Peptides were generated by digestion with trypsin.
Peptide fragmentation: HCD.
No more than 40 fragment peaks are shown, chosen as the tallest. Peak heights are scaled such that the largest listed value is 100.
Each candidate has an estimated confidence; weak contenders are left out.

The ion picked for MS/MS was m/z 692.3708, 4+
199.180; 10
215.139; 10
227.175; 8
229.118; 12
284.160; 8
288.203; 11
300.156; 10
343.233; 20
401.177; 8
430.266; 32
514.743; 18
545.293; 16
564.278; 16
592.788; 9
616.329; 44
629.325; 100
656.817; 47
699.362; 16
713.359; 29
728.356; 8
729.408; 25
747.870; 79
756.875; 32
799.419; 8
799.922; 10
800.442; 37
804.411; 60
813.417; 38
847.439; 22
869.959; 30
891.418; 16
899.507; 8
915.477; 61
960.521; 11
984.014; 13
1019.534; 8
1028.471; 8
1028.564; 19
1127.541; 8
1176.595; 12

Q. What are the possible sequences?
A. REDVVEYHVGQISLLIDALADSPVK
Match confidence: 99%

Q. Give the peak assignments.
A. 199.180 = int(LL-CO), 227.175 = int(LL), 229.118 = int(VE), 284.160 = int(SPV), 300.156 = int(IDA), 343.233 = y3, 401.177 = b3, 430.266 = y4, 514.743 = b8^2, 545.293 = y5, 564.278 = b9^2, 592.788 = b10^2, 616.329 = y6, 656.817 = b11^2, 713.359 = b12^2, 728.356 = b6, 729.408 = y7, 747.870 = b13-H2O^2, 756.875 = b13^2, 804.411 = b14-H2O^2, 813.417 = b14^2, 869.959 = b15^2, 891.418 = b7, 915.477 = y9, 984.014 = b17^2, 1019.534 = b18^2, 1028.471 = b8, 1028.564 = y10, 1127.541 = b9

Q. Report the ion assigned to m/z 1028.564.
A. The peak at m/z 1028.564 is y10: the last 10 residues (IDALADSPVK), charge 1+.

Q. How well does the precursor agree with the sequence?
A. Theoretical m/z 692.3723; mass error -2.1 ppm.

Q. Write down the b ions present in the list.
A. b3, b6, b7, b8, b9, b10, b11, b12, b13, b14, b15, b17 and b18.